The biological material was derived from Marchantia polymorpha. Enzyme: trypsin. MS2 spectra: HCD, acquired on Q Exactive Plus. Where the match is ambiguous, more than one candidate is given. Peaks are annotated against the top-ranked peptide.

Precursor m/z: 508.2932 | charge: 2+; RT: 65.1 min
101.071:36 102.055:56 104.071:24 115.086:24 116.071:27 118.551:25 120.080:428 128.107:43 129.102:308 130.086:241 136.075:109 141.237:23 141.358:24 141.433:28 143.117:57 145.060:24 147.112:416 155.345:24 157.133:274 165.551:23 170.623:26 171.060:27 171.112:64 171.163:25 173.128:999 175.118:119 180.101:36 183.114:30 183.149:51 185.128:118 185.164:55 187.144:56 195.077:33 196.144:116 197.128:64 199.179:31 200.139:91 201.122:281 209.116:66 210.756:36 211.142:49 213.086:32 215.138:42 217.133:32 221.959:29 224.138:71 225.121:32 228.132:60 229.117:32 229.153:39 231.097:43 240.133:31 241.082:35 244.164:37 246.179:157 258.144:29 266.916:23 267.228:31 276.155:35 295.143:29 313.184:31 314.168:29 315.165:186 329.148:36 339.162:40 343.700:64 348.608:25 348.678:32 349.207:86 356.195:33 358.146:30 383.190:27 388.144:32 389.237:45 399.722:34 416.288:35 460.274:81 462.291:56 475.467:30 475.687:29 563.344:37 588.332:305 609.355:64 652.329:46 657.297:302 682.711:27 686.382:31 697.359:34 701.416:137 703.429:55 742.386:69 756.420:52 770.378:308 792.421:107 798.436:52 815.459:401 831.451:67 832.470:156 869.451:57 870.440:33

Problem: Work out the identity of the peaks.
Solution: {"147.112": "y1 +K", "276.155": "y2 +E", "389.237": "y3 +L", "460.274": "y4 +A", "588.332": "y6 +GA", "701.416": "y7 +L", "815.459": "y8 +N", "201.122": "b2 +SI", "315.165": "b3 +N", "129.102": "y1-H2O", "130.086": "y1-NH3", "258.144": "y2-H2O", "798.436": "y8-NH3", "399.722": "y8-NH3 2+", "183.114": "b2-H2O", "173.128": "a2", "313.184": "int LGAA", "314.168": "int ALE", "102.055": "imm(E)"}

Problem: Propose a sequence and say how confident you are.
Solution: SINLGAALEK
Posterior probability: 0.99
Probable second peptide in the scan: EEFFITTK [z=2] - y3 349.207, y4 462.291, y5 609.355, y6 756.420